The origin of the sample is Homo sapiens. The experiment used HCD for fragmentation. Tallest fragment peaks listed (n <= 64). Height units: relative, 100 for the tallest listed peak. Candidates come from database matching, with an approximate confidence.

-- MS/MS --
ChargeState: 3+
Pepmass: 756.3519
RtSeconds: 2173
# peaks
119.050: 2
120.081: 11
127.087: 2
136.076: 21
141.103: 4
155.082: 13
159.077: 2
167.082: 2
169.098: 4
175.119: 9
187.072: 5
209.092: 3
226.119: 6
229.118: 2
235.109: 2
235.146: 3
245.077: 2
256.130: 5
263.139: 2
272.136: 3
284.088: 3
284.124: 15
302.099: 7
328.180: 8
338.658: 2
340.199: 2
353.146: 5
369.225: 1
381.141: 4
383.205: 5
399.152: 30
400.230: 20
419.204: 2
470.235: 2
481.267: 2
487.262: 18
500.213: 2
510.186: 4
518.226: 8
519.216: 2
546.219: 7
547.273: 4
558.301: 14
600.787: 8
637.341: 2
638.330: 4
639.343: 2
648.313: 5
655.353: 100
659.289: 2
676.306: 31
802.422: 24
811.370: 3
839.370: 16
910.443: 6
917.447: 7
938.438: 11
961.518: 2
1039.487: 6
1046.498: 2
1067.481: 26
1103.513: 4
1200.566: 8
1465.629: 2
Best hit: RDFQEYVEPGEDFPASPQR (near certain, 99%)
Formula: C100H143N27O34
Monoisotopic mass: 2266.0291 Da
Taxon: Homo sapiens
Observed mass: 2266.034 Da
Order not fixed by the main ion series: R1-D2, Q4-E5, P17-Q18
Labelled peaks: 175.119 is y1, 400.230 is y3, 487.262 is y4, 558.301 is y5, 655.353 is y6, 328.180 is y6²⁺, 802.422 is y7, 917.447 is y8, 1046.498 is y9, 1103.513 is y10, 1200.566 is y11, 600.787 is y11²⁺, 272.136 is b2, 419.204 is b3, 676.306 is b5, 338.658 is b5²⁺, 839.370 is b6, 938.438 is b7, 1067.481 is b8, 1465.629 is b12, 383.205 is y3-NH3, 470.235 is y4-NH3, 637.341 is y6-H2O, 638.330 is y6-NH3, 648.313 is a5, 811.370 is a6, 910.443 is a7, 1039.487 is a8, 127.087 is internal PG-CO, 141.103 is internal PA-CO, 155.082 is internal PG, 159.077 is internal AS, 169.098 is internal PA, 187.072 is internal GE, 226.119 is internal PQ, 229.118 is internal VE, 235.146 is internal YV-CO, 245.077 is internal ED, 256.130 is internal PAS, 263.139 is internal YV, 284.088 is internal GED-H2O, 284.124 is internal EPG, 302.099 is internal GED, 399.152 is internal PGED, 546.219 is internal PGEDF, 120.081 is imm(F), 136.076 is imm(Y)